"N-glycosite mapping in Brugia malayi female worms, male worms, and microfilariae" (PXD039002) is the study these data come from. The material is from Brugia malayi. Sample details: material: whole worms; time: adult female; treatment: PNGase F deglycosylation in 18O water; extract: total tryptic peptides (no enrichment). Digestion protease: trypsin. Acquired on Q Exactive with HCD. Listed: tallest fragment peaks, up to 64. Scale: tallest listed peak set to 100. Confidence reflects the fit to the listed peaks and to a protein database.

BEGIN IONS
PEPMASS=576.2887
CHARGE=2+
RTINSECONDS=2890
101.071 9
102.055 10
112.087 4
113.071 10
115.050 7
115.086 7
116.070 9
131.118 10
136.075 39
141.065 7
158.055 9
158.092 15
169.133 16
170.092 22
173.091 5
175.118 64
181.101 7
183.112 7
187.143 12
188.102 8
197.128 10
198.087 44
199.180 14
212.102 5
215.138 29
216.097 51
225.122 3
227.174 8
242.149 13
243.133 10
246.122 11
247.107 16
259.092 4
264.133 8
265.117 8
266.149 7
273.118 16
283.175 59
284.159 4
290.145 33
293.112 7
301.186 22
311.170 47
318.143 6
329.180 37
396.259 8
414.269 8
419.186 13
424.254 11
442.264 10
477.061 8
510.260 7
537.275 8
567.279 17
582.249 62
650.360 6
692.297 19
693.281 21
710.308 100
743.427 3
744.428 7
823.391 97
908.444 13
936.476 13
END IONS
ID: GGTLIQYEDR
P(correct): 0.99
Monoisotopic mass: 1150.5619 Da | Intensity explained: 75% | Bond coverage: 8 of 9 | Protein match: UTP--glucose-1-phosphate uridylyltransferase (Bm13963, A0A1I9G4L1) | Location: 324-333 | Organism: Brugia malayi | Precursor neutral mass: 1150.563 Da
Fragment ions: 101.071: immonium Q, 102.055: immonium E, 112.087: immonium R-NH3, 115.050: b2, 136.075: immonium Y, 158.092: y1-NH3, 175.118: y1, 187.143: int. TL-CO, 188.102: a3, 197.128: int. TL-H2O, 198.087: b3-H2O, 199.180: int. LI-CO, 215.138: int. TL, 216.097: b3, 227.174: int. LI, 242.149: int. IQ, 265.117: int. YE-CO, 273.118: y2-NH3, 290.145: y2, 293.112: int. YE, 301.186: a4, 311.170: b4-H2O, 329.180: b4, 414.269: a5, 419.186: y3, 424.254: b5-H2O, 442.264: b5, 510.260: y8-H2O^2+, 567.279: precursor-H2O^2+, 582.249: y4, 692.297: y5-H2O, 693.281: y5-NH3, 710.308: y5, 823.391: y6, 936.476: y7